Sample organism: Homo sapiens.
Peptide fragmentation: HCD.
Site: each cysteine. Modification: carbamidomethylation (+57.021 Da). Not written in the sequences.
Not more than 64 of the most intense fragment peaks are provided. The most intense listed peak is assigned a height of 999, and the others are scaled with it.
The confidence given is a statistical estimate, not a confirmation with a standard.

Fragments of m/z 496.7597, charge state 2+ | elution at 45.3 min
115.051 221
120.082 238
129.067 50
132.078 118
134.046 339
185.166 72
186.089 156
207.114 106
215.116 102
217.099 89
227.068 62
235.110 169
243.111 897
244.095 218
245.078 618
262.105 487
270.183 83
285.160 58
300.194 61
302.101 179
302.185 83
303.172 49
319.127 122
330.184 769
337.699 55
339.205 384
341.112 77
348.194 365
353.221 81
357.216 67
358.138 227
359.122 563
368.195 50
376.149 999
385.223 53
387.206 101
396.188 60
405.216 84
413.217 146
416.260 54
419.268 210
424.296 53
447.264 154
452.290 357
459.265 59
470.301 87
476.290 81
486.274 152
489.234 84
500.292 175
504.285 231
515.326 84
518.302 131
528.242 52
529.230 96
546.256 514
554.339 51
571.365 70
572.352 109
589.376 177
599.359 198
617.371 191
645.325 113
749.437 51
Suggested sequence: FSLVGIGGQD
Match confidence: 99%
Not ruled out: none
Formula: C44H69N11O15
Monoisotopic mass: 991.4975 Da
Matched intensity: 76%
Bonds covered: 8 of 9
Measured neutral mass: 991.505 Da
Order not fixed by the main ion series: F1-S2
Annotation:
* 376.149 = y4
* 243.111 = GGQ internal
* 330.184 = b3-H2O
* 245.078 = y2-NH3
* 359.122 = y4-NH3
* 546.256 = y6
* 262.105 = y2
* 348.194 = b3
* 134.046 = y1
* 120.082 = imm(F)
* 504.285 = b5
* 358.138 = y4-H2O
* 115.051 = GG internal
* 244.095 = y2-H2O
* 419.268 = a4
* 599.359 = b6-H2O
* 617.371 = b6
* 302.101 = y3-NH3
* 589.376 = a6
* 235.110 = b2
* 186.089 = GQ internal
* 447.264 = b4
* 486.274 = b5-H2O
* 319.127 = y3
* 645.325 = y7
* 207.114 = a2
* 529.230 = y6-NH3
* 217.099 = b2-H2O
* 489.234 = y5
* 270.183 = LVG internal
* 476.290 = a5
* 357.216 = SLVG internal
* 300.194 = SLV internal
* 285.160 = GIGG internal
* 528.242 = y6-H2O